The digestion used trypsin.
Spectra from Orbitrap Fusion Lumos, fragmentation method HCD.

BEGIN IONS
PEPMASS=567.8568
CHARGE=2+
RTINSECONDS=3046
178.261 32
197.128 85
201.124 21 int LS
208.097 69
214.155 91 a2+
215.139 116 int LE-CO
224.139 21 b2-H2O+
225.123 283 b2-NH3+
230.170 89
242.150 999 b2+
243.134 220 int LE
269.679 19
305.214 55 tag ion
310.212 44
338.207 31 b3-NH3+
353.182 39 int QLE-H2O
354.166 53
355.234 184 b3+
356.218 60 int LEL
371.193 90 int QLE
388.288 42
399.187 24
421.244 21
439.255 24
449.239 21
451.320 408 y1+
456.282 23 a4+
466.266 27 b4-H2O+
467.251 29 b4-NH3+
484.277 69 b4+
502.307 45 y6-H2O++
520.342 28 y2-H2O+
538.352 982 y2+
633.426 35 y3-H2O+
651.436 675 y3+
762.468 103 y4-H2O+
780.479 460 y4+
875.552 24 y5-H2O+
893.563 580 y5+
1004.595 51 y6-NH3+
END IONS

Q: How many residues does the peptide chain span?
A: A total of 7 residues.

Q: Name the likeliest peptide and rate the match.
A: LQLELSK[+304.2071] 99%